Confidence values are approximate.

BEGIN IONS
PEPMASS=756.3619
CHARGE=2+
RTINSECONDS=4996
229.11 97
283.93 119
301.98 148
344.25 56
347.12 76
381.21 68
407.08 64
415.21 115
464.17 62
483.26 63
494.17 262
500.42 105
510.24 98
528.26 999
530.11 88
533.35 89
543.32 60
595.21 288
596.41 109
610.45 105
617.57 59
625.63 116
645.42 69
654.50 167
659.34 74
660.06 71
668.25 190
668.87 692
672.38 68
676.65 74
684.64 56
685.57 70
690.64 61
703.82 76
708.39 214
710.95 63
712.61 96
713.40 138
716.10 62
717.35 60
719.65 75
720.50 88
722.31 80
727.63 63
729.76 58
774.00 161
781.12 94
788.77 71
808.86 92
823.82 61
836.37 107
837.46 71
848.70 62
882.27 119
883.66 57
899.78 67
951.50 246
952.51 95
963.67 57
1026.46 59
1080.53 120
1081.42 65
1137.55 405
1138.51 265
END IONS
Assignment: GFGIGEDQLTSMTR
Certainty: 0.99
Modifications: none
Chemical formula: C63H102N18O23S
Bond coverage: 9 of 13
Observed mass: 1510.709 Da
Identified fragments:
| m/z | ion |
|---|---|
| 407.08 | y3 |
| 494.17 | y4 |
| 595.21 | y5 |
| 708.39 | y6 |
| 836.37 | y7 |
| 951.50 | y8 |
| 1080.53 | y9 |
| 1137.55 | y10 |
| 654.50 | y12²⁺ |
| 415.21 | b5-NH3 |
| 543.32 | b6-H2O |
| 533.35 | a6 |
| 837.46 | y7 13C |
| 952.51 | y8 13C |
| 1081.42 | y9 13C |
| 1138.51 | y10 13C |

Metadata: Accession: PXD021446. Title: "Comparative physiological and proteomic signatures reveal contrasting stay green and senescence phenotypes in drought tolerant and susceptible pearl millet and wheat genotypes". The study's record names Triticum aestivum and [Pennisetum] glaucum subsp. monodii. Experimental condition: extract: total protein, SDS-PAGE pre-fractionated, in-gel tryptic digest. The peptides come from proteins digested with trypsin. The fragmentation method was CID, and the measurements were made on LTQ Orbitrap Elite. MS2 resolution: low (0.5 m/z tolerance).